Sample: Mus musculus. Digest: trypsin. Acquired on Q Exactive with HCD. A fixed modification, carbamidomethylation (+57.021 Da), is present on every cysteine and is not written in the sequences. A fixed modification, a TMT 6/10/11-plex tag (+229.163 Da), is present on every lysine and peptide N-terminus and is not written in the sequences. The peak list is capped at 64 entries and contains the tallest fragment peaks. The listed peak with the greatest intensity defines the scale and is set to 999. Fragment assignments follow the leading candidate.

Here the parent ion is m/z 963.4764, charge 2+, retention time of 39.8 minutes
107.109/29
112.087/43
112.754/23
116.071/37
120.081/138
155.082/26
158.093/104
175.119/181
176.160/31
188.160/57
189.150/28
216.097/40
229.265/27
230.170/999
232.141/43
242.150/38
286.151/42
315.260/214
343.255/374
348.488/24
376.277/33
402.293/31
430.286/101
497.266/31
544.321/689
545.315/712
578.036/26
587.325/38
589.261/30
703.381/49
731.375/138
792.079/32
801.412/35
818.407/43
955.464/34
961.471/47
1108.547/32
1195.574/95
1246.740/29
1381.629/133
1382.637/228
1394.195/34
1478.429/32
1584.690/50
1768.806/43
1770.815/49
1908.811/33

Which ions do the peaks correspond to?
- imm. R-NH3, 112.09
- imm. F, 120.08
- y1-NH3, 158.09
- y1, 175.12
- internal SQ, 216.10
- whole tag, 230.17
- y2, 232.14
- internal LQ, 242.15
- y3-NH3, 286.15
- a1, 315.26
- b1, 343.26
- a2, 402.29
- b2, 430.29
- y5, 544.32
- b3, 545.32
- a5, 703.38
- b5, 731.38
- b6, 818.41
- y9, 961.47
- y10, 1108.55
- y11, 1195.57
- y13, 1381.63
- b11, 1382.64

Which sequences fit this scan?
- LSDGESFSQSDLQAGR, 0.99

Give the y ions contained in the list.
y1, y2, y5, y9, y10, y11 and y13.